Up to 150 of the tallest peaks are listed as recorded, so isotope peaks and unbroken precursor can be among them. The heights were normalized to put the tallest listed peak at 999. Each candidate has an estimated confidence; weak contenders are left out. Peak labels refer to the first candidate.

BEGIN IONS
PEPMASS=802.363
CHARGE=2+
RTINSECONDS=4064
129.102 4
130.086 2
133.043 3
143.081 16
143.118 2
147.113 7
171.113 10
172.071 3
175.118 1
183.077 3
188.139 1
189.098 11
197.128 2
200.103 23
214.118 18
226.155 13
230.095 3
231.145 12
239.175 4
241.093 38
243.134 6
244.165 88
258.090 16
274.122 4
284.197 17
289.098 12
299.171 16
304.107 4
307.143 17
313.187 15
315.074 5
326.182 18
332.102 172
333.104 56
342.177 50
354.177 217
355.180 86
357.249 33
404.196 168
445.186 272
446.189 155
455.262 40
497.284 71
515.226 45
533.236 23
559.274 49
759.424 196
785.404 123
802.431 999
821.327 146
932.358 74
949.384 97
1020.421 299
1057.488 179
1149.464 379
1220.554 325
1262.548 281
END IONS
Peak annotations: y1 +K = 147.113 | y2 +C[+57.0215] = 307.143 | y3 +P = 404.196 | y4 +E = 533.236 | y6 +C[+57.0215]Q = 821.327 | y7 +Q = 949.384 | y8 +A = 1020.421 | y9 +E = 1149.464 | y10 +L = 1262.548 | b1 +[+43.0058]-V = 143.081 | b2 +A = 214.118 | b3 +Q = 342.177 | b4 +L = 455.262 | y1-H2O = 129.102 | y1-NH3 = 130.086 | y4-H2O = 515.226 | y7-NH3 = 932.358 | int(AQ) = 200.103 | int(PC[+57.0215]-CO) = 230.095 | int(LE) = 243.134 | int(PC[+57.0215]) = 258.090 | int(QC[+57.0215]) = 289.098 | int(AQL) = 313.187 | imm C(cam) = 133.043
Best candidate: [+43.0058]-VAQLEAQC[+57.0215]QEPC[+57.0215]K (85%) / other (15%)
Mods: carbamylation on the N-terminus, carbamidomethylation on C8 and carbamidomethylation on C12
Molecular formula: C64H106N20O24S2
Bond coverage: 11 of 12
From protein: Fibrinogen gamma chain (FGG, P02679)
Protein's organism: Homo sapiens
Measured neutral mass: 1602.711 Da

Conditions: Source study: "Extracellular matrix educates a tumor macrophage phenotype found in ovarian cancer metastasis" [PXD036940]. Sample species: Homo sapiens. The study asks whether the tumor extracellular matrix directly educates tumor-associated macrophage phenotypes in ovarian cancer omental metastasis. Patient metastatic tissues were decellularized, and their ECM composition was profiled by ECM-focused proteomics; these profiles were grouped into ECM composition groups and related to disease score and immune cell counts. Monocytes were then cultured on the decellularized tissues. Conditions of this sample: clinical group: ovarian cancer metastasis; extract: ECM enrichment, urea solubilization, trypsin digest. The protease here was trypsin. The mass spectrometer used for acquisition was Q Exactive.